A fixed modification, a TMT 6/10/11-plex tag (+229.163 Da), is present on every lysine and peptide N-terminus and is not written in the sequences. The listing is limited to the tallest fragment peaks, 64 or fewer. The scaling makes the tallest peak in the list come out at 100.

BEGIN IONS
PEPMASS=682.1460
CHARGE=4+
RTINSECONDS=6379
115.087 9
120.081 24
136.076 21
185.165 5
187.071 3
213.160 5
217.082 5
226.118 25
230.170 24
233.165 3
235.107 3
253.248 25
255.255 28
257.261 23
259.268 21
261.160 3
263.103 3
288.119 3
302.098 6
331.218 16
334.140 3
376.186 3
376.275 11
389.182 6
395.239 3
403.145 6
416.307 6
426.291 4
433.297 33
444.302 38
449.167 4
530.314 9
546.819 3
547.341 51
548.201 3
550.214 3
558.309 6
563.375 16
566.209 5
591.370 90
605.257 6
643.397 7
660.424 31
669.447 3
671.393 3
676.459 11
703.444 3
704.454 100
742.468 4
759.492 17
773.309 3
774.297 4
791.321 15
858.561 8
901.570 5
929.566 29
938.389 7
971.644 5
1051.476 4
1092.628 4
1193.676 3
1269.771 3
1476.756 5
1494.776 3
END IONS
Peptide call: TLFLPQYTDADFILVVLNGK
Assignment confidence: 0.99
PTMs: only the fixed ones | Formula: C124[13C]8H207N25[15N]2O34 | Error: +1.5 ppm | Cleavages seen: 15 of 19 | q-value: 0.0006 | Source protein: Vicilin 47k (vc-2, D3VNE2) | Residues: 80-99 | Organism: Pisum sativum | Termini: one end was not made by the enzyme
Assigned peaks: y1 (376.275); y2 (433.297); y3 (547.341); y4 (660.424); y5 (759.492); y6 (858.561); y7 (971.644); b1 (331.218); b2 (444.302); b3 (591.370); b4 (704.454); b6 (929.566); b7 (1092.628); b8 (1193.676); b11 (1494.776); y3-NH3 (530.314); y4-NH3 (643.397); y5-NH3 (742.468); b2-H2O (426.291); b11-H2O (1476.756); a2 (416.307); a3 (563.375); a4 (676.459); a6 (901.570); internal LV-CO (185.165); internal DA (187.071); internal LV (213.160); internal TD (217.082); internal PQ (226.118); internal LF-CO (233.165); internal DF-CO (235.107); internal LF (261.160); internal DF (263.103); internal TDA (288.119); internal DAD (302.098); internal ADF (334.140); internal DFI (376.186); internal PQY (389.182); internal TDAD (403.145); internal DADF (449.167); internal PQYTD (605.257); immonium F (120.081); immonium Y (136.076); cleaved tag (230.170)

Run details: The sample material stems from Lathyrus oleraceus subsp. oleraceus. Sample conditions: material: seed protein isolate. Enzyme: trypsin. The instrument used was Q Exactive.